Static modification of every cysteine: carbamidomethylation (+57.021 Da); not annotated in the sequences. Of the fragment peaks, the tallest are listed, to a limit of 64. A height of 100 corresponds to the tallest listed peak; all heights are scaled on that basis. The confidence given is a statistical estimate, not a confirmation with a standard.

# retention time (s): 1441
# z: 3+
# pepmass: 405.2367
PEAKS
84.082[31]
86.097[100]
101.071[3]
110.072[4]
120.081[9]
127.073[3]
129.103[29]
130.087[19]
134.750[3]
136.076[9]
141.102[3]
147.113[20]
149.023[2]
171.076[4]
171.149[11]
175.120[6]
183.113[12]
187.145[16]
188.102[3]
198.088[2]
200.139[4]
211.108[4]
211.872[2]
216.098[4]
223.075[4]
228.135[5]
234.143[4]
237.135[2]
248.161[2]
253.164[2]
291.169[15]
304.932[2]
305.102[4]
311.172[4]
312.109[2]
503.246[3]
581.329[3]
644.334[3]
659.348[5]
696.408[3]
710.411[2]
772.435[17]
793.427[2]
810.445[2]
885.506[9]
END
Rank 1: INTLIRPDGSK, confident
Mods: none; Molecular formula: C52H92N16O17; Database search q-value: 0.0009; Taxon: Sordaria macrospora; Observed mass: 1212.688 Da; Residues the ladder does not order: I1-N2, P7-D8
Fragment annotation: y(1) = 147.113; y(2) = 234.143; y(3) = 291.169; y(5) = 503.246; y(6) = 659.348; y(7) = 772.435; y(8) = 885.506; b(2) = 228.135; y(1)-18 = 129.103; y(1)-17 = 130.087; b(2)-17 = 211.108; b(3)-18 = 311.172; a(2) = 200.139; internal-NT-28 = 188.102; internal-NT-18 = 198.088; internal-NT = 216.098; K-17 immonium = 84.082; L/I immonium = 86.097

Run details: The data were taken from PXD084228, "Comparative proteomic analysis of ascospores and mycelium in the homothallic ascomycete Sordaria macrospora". Sample origin: Sordaria macrospora. The sample: genotype: wild type; medium: SWG medium. Enzyme used for proteolysis: trypsin. The measurements used Q Exactive HF as the mass spectrometer and HCD for fragmentation.